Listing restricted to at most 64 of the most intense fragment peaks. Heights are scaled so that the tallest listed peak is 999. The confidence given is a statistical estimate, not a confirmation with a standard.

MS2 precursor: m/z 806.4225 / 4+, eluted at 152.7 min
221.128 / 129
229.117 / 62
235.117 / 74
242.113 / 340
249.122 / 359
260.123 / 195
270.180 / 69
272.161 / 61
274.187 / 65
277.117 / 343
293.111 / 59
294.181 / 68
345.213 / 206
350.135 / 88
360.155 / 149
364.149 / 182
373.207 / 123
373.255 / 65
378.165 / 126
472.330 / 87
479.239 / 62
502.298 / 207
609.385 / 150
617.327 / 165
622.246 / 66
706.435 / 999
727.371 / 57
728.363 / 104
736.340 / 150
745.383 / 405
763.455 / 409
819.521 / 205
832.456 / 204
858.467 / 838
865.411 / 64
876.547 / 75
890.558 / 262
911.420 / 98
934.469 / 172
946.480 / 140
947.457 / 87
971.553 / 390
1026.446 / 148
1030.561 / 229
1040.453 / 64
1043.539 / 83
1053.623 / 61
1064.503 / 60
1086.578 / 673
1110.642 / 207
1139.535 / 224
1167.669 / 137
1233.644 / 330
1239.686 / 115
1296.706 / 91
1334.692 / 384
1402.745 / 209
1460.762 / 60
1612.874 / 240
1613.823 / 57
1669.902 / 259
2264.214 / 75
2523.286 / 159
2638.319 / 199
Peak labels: y4 at 472.330, y5 +H at 609.385, y6 +P at 706.435, y7 +L at 819.521, y8 +A at 890.558, y9 +Y at 1053.623, y10 +G at 1110.642, y11 +E at 1239.686, y12 +Y at 1402.745, y14 +PI at 1612.874, y20 at 2264.214, y23 +SGD at 2523.286, y24 +D at 2638.319, b3 +TTG at 260.123, b4 +I at 373.207, y6-NH3++ at 345.213, b3-H2O at 242.113, int GIV at 270.180, int TGI at 272.161, int YEG at 350.135
Possible sequences:
* TTGIVLDSGDGVTH(+57.02)TVPIYEGYALPHAILR (confidence 50%)
* TTGIVLD(+57.02)SGDGVTHTVPIYEGYALPHAILR (confidence 10%)
Neutral mass: 3221.661 Da

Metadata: The sample was taken from Schistosoma mansoni. Recorded for this sample: material: male posterior third (back end); time: adult, 45 days after mouse infection; sex: male. The sample was digested using trypsin.